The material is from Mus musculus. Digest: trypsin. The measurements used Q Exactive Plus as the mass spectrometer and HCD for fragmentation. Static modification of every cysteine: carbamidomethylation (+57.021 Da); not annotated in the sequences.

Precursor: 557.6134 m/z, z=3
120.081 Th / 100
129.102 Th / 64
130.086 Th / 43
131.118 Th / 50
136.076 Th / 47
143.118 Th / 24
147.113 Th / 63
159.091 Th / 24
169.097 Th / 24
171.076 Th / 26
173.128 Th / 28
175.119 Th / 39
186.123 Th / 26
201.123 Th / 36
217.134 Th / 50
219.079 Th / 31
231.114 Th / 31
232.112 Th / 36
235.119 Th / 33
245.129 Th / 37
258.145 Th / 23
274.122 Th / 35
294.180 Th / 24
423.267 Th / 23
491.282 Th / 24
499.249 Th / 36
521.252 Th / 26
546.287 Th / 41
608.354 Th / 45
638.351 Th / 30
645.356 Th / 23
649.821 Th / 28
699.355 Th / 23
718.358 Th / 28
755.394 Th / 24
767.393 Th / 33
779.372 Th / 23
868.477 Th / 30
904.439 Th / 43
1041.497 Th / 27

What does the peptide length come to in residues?
The peptide is 14 residues long.

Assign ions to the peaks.
- 147.113: y1
- 718.358: y6
- 904.439: y7
- 1041.497: y8
- 521.252: y8^2
- 649.821: y11^2
- 699.355: y12^2
- 779.372: y13^2
- 274.122: b2
- 129.102: y1-18
- 130.086: y1-17
- 258.145: y2-18
- 159.091: W immonium

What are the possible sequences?
LCVGSLHWLEEAEK
Est. probability: 0.99

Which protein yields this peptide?
Tetratricopeptide repeat protein 7B (Ttc7b, E9Q6P5), residues 440 to 453.